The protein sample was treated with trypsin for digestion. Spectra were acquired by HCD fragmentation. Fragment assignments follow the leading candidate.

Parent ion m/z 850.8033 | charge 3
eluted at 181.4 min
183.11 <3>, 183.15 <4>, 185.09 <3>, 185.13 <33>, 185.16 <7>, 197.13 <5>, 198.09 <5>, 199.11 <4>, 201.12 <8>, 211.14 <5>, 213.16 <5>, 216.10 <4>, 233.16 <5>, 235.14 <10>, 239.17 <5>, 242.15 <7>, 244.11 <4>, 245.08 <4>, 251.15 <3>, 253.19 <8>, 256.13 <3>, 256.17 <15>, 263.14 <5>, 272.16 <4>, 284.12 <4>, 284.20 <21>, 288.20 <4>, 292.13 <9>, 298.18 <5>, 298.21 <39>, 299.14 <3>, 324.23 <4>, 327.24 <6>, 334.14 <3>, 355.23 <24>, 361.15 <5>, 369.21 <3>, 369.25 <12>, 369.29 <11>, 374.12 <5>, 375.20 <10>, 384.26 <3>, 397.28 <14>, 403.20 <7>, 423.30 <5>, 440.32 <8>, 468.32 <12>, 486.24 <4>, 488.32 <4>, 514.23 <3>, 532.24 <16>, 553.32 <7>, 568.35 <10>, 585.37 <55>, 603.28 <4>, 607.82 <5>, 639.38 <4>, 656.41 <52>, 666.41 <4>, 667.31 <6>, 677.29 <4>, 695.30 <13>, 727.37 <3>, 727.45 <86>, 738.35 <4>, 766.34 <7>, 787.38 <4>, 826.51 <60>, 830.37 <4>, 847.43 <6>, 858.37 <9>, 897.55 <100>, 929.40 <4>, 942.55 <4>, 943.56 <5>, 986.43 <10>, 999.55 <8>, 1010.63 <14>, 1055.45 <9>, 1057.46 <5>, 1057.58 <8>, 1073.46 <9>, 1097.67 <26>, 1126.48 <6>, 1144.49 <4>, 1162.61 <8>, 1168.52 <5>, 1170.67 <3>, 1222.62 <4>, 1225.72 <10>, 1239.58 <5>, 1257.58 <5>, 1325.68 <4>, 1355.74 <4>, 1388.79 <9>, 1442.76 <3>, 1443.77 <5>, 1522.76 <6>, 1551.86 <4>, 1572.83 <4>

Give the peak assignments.
183.11 -> int. SI-18, 185.09 -> int. PS, 185.13 -> b2, 185.16 -> int. LV-28, 198.09 -> int. QS-18, 199.11 -> int. PT, 201.12 -> int. SI, 213.16 -> int. LV, 216.10 -> int. QS, 242.15 -> int. AVA, 256.13 -> int. PTG, 272.16 -> int. SIA, 284.20 -> int. ALV, 288.20 -> y2, 292.13 -> int. YQ, 298.18 -> int. PSL, 298.21 -> b3, 334.14 -> int. GFE, 355.23 -> int. ALVA, 369.21 -> int. VAPT, 369.29 -> a4, 384.26 -> y3-17, 397.28 -> b4, 403.20 -> int. PTGF, 440.32 -> a5, 468.32 -> b5, 488.32 -> y4, 532.24 -> int. PTGFE, 568.35 -> y5-17, 585.37 -> y5, 639.38 -> y6-17, 656.41 -> y6, 695.30 -> int. PTGFEY, 727.45 -> y7, 826.51 -> y8, 897.55 -> y9, 999.55 -> b10, 1010.63 -> y10, 1097.67 -> y11, 1162.61 -> b11, 1225.72 -> y12, 1325.68 -> b12, 1388.79 -> y13, 1522.76 -> b14-18, 1551.86 -> y14

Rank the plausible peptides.
LALVAPTGFEYYQSIAVAAPSLLR
Posterior probability: 99%
Another precursor seems to contribute: VYGWDEEVESNAIDYLIHQLR, 3+, precursor 850.42. Ions: 263.14 -> b2, 553.32 -> y4, 666.41 -> y5, 942.55 -> y7, 1057.58 -> y8, 1170.67 -> y9, 1355.74 -> y11